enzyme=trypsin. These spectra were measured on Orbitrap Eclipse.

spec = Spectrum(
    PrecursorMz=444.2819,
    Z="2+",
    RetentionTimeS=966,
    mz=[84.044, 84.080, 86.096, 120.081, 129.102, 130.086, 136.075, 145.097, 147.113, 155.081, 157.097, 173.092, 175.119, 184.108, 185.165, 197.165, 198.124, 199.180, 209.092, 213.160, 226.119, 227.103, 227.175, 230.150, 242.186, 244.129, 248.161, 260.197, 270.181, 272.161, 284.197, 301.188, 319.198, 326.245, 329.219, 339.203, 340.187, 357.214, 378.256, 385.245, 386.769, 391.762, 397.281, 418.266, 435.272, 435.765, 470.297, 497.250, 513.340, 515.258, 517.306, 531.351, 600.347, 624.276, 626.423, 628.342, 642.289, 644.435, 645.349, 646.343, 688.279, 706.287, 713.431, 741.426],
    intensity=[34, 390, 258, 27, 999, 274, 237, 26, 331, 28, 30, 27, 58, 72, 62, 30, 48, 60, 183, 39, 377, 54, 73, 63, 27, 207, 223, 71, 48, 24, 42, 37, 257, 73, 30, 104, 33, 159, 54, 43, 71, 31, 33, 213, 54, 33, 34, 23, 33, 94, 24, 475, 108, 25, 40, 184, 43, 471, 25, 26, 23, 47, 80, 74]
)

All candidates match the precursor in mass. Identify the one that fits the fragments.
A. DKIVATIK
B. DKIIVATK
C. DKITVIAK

DKIIVATK, labeled B. b and y ions matched: 7 for A, 10 for B and 6 for C.

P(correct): 99%
Labelled peaks:
- immonium K-NH3, 84.080
- immonium L/I, 86.096
- y1-H2O, 129.102
- y1-NH3, 130.086
- int. AT-CO, 145.097
- y1, 147.113
- int. AT-H2O, 155.081
- int. AT, 173.092
- int. IV-CO, 185.165
- int. II-CO, 199.180
- int. IV, 213.160
- b2-H2O, 226.119
- b2-NH3, 227.103
- int. II, 227.175
- y2-H2O, 230.150
- int. KI, 242.186
- b2, 244.129
- y2, 248.161
- int. VAT, 272.161
- int. IVA, 284.197
- y3-H2O, 301.188
- y3, 319.198
- int. IIV, 326.245
- a3, 329.219
- b3-H2O, 339.203
- b3-NH3, 340.187
- b3, 357.214
- y7-NH3(2+), 378.256
- int. IVAT, 385.245
- y7(2+), 386.769
- int. IIVA, 397.281
- y4, 418.266
- precursor-NH3(2+), 435.765
- b4, 470.297
- y5-H2O, 513.340
- y5, 531.351
- y6-H2O, 626.423
- y6, 644.435